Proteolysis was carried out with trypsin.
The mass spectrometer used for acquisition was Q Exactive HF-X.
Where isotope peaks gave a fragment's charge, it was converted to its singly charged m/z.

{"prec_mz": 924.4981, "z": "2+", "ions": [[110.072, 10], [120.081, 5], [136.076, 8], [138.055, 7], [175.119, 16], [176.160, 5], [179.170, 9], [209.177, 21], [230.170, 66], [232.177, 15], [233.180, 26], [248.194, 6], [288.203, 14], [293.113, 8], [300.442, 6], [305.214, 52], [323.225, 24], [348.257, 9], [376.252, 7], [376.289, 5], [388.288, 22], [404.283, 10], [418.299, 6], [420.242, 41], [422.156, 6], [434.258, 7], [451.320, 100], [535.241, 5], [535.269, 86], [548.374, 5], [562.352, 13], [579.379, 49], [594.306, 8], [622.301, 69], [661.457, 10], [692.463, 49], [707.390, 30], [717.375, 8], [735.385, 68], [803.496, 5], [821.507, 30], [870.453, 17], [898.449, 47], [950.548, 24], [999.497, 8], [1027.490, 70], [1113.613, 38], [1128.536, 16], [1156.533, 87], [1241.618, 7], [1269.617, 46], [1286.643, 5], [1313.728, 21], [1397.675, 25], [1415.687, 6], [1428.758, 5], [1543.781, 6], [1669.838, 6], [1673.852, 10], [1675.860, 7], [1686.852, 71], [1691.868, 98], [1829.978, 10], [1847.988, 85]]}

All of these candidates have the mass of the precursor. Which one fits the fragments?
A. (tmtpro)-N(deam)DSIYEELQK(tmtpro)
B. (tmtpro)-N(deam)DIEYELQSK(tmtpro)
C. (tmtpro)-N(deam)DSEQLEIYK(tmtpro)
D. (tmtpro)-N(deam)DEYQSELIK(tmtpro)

A, sequence (tmtpro)-N(deam)DSIYEELQK(tmtpro). Matches among the b and y ions: 17 for A, 6 for B, 7 for C and 6 for D.

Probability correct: 0.99
Explained peaks: 136.076 [Imm-Y] | 293.113 [internal-YE] | 305.214 [cleaved tag] | 420.242 [b1] | 422.156 [internal-YEE] | 451.320 [y1] | 535.241 [internal-IYEE] | 535.269 [b2] | 562.352 [y2-NH3] | 579.379 [y2] | 594.306 [a3] | 622.301 [b3] | 692.463 [y3] | 707.390 [a4] | 717.375 [b4-H2O] | 735.385 [b4] | 803.496 [y4-H2O] | 821.507 [y4] | 870.453 [a5] | 898.449 [b5] | 950.548 [y5] | 999.497 [a6] | 1027.490 [b6] | 1113.613 [y6] | 1128.536 [a7] | 1156.533 [b7] | 1241.618 [a8] | 1269.617 [b8] | 1313.728 [y8] | 1397.675 [b9] | 1428.758 [y9] | 1847.988 [p]